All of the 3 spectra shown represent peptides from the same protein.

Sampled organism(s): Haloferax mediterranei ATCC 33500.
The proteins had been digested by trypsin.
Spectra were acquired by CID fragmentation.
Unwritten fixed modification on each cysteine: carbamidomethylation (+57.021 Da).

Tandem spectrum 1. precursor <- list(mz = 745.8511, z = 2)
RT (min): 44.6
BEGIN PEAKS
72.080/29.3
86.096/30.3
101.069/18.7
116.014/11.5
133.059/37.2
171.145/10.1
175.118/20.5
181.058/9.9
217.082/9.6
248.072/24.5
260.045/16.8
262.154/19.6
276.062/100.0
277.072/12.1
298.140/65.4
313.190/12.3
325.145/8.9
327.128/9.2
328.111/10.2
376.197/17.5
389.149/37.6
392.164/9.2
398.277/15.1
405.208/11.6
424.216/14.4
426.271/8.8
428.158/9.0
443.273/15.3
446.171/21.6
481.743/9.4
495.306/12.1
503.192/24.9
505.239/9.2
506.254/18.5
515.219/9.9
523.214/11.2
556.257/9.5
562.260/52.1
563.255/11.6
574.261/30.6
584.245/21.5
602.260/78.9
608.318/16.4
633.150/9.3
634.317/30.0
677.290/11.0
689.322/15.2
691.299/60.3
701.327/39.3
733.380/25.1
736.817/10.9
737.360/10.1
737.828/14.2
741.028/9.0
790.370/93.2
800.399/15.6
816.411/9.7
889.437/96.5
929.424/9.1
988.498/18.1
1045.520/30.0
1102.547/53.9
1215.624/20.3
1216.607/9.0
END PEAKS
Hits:
  DCLGGVVVEGENSR (99%)
Fragment annotation: y(1) (175.118), y(2) (262.154), y(3) (376.197), y(4) (505.239), y(5) (562.260), y(6) (691.299), y(7) (790.370), y(8) (889.437), y(9) (988.498), y(10) (1045.520), y(11) (1102.547), y(12) (1215.624), y(12)^2 (608.318), b(2) (276.062), b(3) (389.149), b(4) (446.171), b(5) (503.192), b(6) (602.260), b(7) (701.327), b(8) (800.399), b(9) (929.424), b(4)-H2O (428.158), b(6)-H2O (584.245), a(2) (248.072), a(6) (574.261), V immonium (72.080), L/I immonium (86.096)

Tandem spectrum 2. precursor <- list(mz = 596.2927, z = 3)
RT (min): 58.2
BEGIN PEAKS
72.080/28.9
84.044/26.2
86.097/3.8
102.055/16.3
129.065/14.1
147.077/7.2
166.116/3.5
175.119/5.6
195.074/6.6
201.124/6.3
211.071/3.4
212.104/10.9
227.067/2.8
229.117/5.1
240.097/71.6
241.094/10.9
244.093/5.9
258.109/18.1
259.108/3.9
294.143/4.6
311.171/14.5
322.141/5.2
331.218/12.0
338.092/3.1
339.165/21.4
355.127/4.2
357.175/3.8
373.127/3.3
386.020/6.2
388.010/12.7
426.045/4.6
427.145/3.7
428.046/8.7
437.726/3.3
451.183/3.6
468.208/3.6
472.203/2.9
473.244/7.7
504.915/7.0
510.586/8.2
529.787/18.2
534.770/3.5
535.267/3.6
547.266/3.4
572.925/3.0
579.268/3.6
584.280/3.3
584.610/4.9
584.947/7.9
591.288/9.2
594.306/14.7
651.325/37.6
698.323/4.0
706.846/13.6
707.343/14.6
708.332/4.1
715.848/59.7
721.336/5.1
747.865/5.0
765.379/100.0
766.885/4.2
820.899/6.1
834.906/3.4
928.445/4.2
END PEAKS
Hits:
  EQVENELAELEGDRR (99%)
Fragment annotation: y(1) (175.119), y(2) (331.218), y(2)^2 (166.116), y(7)^2 (437.726), y(8)^2 (473.244), y(9)^2 (529.787), y(10)^2 (594.306), y(11)^2 (651.325), y(12)^2 (715.848), y(13)^2 (765.379), b(2) (258.109), b(3) (357.175), y(8)-NH3 (928.445), y(12)-H2O^2 (706.846), y(12)-NH3^2 (707.343), y(14)-NH3^2 (820.899), b(2)-H2O (240.097), b(3)-H2O (339.165), b(4)-H2O (468.208), a(1) (102.055), internal VE-CO (201.124), internal VE (229.117), internal EN (244.093), internal VENE (472.203), V immonium (72.080), E-H2O immonium (84.044), L/I immonium (86.097)

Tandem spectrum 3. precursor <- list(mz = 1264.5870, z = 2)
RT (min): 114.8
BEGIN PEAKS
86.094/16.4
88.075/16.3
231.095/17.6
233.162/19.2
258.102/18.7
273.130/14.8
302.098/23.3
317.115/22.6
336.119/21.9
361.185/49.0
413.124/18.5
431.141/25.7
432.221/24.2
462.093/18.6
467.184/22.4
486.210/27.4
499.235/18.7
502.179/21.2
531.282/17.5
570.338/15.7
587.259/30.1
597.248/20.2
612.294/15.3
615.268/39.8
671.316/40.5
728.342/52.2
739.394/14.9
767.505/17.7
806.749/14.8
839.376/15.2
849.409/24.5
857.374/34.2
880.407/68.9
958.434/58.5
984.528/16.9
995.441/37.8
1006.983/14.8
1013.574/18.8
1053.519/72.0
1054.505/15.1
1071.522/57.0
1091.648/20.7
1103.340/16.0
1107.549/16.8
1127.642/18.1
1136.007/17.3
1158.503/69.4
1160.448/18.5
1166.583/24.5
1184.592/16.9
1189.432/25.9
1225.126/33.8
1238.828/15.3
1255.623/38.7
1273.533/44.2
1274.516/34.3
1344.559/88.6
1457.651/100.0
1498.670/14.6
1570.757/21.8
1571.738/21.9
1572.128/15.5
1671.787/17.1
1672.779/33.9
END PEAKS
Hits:
  AEDADLLETILADYDGYEVAGER (98%)
Fragment annotation: y(3) (361.185), y(4) (432.221), y(5) (531.282), y(8) (880.407), y(9) (995.441), y(10) (1158.503), y(11) (1273.533), y(12) (1344.559), y(13) (1457.651), y(14) (1570.757), y(15) (1671.787), b(5) (502.179), b(6) (615.268), b(7) (728.342), b(8) (857.374), b(9) (958.434), b(10) (1071.522), b(11) (1184.592), b(12) (1255.623), b(6)-H2O (597.248), b(8)-H2O (839.376), b(10)-H2O (1053.519), b(11)-H2O (1166.583), internal ET (231.095), internal DAD (302.098), internal YDG (336.119), internal EDAD (431.141), L/I immonium (86.094), y(15)+i (1672.779)

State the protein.
A-type ATP synthase subunit E (atpE, I3R1C8).

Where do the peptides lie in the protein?
EQVENELAELEGDRR (87-101), AEDADLLETILADYDGYEVAGER (128-150), DCLGGVVVEGENSR (151-164).

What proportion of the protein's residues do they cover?
The peptides cover 52 of the 194 residues, i.e. 27%.